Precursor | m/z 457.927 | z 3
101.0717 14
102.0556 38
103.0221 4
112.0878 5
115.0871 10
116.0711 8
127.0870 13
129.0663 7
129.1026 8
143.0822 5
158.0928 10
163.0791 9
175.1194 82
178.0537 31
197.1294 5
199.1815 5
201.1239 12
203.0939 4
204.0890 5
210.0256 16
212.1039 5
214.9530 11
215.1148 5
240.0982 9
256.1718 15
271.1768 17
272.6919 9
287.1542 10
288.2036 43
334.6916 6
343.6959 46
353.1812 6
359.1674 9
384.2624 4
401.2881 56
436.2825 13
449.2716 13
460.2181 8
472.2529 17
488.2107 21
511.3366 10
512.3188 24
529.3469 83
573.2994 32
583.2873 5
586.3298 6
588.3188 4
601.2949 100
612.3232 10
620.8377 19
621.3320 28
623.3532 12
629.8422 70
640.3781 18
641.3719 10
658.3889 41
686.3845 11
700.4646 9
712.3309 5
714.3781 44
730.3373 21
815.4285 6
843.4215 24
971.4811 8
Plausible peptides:
- ISRDELEQLLR 99%
PTMs: none
Formula: C58H102N18O20
Theoretical neutral mass: 1370.7518 Da
Intensity explained: 71%
Cleavages seen: 9 of 10
Taxon: Candidatus Nitrospira
Measured neutral mass: 1370.759 Da
Assigned peaks:
101.0717 14 imm(Q)
102.0556 38 imm(E)
103.0221 4 ?
112.0878 5 imm(R-NH3)
115.0871 10 ?
116.0711 8 ?
127.0870 13 ?
129.0663 7 ?
129.1026 8 ?
143.0822 5 ?
158.0928 10 y(1)-NH3
163.0791 9 ?
175.1194 82 y(1)
178.0537 31 ?
197.1294 5 ?
199.1815 5 ?
201.1239 12 b(2)
203.0939 4 ?
204.0890 5 ?
210.0256 16 ?
212.1039 5 ?
214.9530 11 ?
215.1148 5 ?
240.0982 9 ?
256.1718 15 ?
271.1768 17 y(2)-NH3
272.6919 9 ?
287.1542 10 ?
288.2036 43 y(2)
334.6916 6 ?
343.6959 46 ?
353.1812 6 ?
359.1674 9 internal SRD
384.2624 4 y(3)-NH3
401.2881 56 y(3)
436.2825 13 ?
449.2716 13 ?
460.2181 8 ?
472.2529 17 b(4)
488.2107 21 internal SRDE
511.3366 10 y(4)-H2O
512.3188 24 y(4)-NH3
529.3469 83 y(4)
573.2994 32 a(5)
583.2873 5 b(5)-H2O
586.3298 6 y(9)(2+)
588.3188 4 ?
601.2949 100 b(5)
612.3232 10 ?
620.8377 19 y(10)-H2O(2+)
621.3320 28 y(10)-NH3(2+)
623.3532 12 ?
629.8422 70 y(10)(2+)
640.3781 18 y(5)-H2O
641.3719 10 ?
658.3889 41 y(5)
686.3845 11 parent(2+)
700.4646 9 ?
712.3309 5 ?
714.3781 44 b(6)
730.3373 21 ?
815.4285 6 a(7)
843.4215 24 b(7)
971.4811 8 b(8)

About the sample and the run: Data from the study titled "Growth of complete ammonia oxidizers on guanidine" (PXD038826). Biological source: Candidatus Nitrospira inopinata. Cells lysed in urea/thiourea, reduced with DTT, alkylated with iodoacetamide, trypsin digested, desalted on C18 ZipTips; nanoLC-MS on Q Exactive HF, Orbitrap MS 350-1550 m/z at 120,000 resolution. The proteins were cleaved with trypsin. The instrument in this experiment was Q Exactive HF; ions were fragmented by HCD.